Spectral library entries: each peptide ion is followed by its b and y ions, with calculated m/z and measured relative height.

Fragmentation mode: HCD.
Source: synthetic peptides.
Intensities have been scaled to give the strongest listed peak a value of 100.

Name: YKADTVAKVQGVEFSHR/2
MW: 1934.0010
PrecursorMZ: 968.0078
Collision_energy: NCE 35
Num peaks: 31
175.119 41 y1
292.166 21 b2
312.178 10 y2
363.203 15 b3
399.210 11 y3
478.230 17 b4
546.278 31 y4
579.277 7 b5
593.820 8 y10 2+
629.339 11 y11 2+
675.321 17 y5
678.346 18 b6
678.873 3 y12 2+
729.397 6 y13 2+
749.383 14 b7
774.389 8 y6
786.910 3 y14 2+
822.429 13 y15 2+
831.411 51 y7
877.478 15 b8
886.476 13 y16 2+
959.469 90 y8
976.546 10 b9
1058.538 100 y9
1104.605 5 b10
1186.633 66 y10
1257.670 100 y11
1356.738 30 y12
1457.786 21 y13
1572.813 12 y14
1643.850 18 y15

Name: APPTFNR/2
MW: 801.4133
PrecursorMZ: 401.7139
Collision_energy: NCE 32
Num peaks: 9
169.097 12 b2
175.119 28 y1
289.162 2 y2
317.669 11 y5 2+
366.195 12 y6 2+
436.230 6 y3
537.278 15 y4
634.331 100 y5
731.383 2 y6

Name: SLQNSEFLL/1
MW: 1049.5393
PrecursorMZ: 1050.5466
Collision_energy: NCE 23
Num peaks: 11
201.123 2 b2
329.182 9 b3
392.254 3 y3
443.225 13 b4
530.257 19 b5
608.329 5 y5
659.299 41 b6
722.372 11 y6
806.368 81 b7
850.430 17 y7
919.452 100 b8

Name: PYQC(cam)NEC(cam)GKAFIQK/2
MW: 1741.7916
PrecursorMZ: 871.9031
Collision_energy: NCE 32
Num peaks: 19
147.113 31 y1
261.123 100 b2
275.171 72 y2
388.255 53 y3
389.182 93 b3
535.324 39 y4
549.213 20 b4
604.745 20 b10 2+
606.361 48 y5
663.255 16 b5
741.845 27 y12 2+
791.477 30 y7
792.298 36 b6
823.377 34 y13 2+
951.508 55 y8
1137.445 14 b9
1194.594 36 y10
1354.624 57 y11
1468.635 20 b12

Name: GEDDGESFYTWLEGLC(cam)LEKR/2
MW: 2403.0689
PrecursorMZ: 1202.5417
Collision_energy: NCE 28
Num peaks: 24
175.119 36 y1
187.071 7 b2
302.098 7 b3
303.214 43 y2
417.125 14 b4
432.257 14 y3
545.341 14 y4
603.189 14 b6
690.221 14 b7
705.371 43 y5
818.455 7 y6
837.290 14 b8
875.477 100 y7
901.451 29 y14 2+
994.483 64 y16 2+
1000.353 14 b9
1004.519 79 y8
1051.996 36 y17 2+
1101.401 14 b10
1109.510 14 y18 2+
1117.603 71 y9
1303.683 57 y10
1404.730 57 y11
1567.794 21 y12